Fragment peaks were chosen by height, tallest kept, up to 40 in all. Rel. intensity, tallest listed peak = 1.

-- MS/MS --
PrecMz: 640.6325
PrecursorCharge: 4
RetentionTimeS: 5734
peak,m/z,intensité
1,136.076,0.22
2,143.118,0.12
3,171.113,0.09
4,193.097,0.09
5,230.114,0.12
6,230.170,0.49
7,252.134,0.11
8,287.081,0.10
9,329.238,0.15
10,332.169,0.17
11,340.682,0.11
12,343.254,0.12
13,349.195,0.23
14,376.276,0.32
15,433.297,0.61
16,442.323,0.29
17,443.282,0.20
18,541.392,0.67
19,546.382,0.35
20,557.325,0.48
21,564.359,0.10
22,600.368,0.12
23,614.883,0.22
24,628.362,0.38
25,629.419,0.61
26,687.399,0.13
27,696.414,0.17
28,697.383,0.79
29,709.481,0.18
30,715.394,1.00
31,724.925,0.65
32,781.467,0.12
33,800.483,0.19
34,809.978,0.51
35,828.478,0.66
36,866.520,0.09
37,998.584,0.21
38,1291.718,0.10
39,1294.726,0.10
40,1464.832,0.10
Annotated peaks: y1 +K[TMT6plex] (376.276), y4 +PGV (629.419), y8²⁺ (564.359), y9²⁺ +T (614.883), y10²⁺ +Y (696.414), y11²⁺ +G (724.925), y12²⁺ +L (781.467), y13²⁺ +G (809.978), y14²⁺ +I (866.520), b1 +[TMT6plex]-V (329.238), b2 +N (443.282), b3 +N (557.325), b4 +A (628.362), b5 +S (715.394), b6 +L (828.478), b8 +IG (998.584), b5-H2O (697.383), a4 (600.368), a5 (687.399), a6 (800.483), internal IG-CO (143.118), internal IG (171.113), internal TQ (230.114), imm(Y) (136.076), tag ion (230.170)
Plausible peptides:
1) [TMT6plex]-VNNASLIGLGYTQTLRPGVK[TMT6plex] (prob. 0.98)
Elemental formula: C109[13C]8H197N29[15N]2O32
Calculated mass: 2558.4950 Da
Precursor mass error: +2.3 ppm
Bonds covered: 14 of 19
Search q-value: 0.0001
Source protein: Non-selective voltage-gated ion channel VDAC3 (VDAC3, Q9Y277)

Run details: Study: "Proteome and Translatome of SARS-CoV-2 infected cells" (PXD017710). The sample material stems from Homo sapiens. The sample was digested using trypsin. How were the spectra acquired? On Q Exactive HF, using HCD.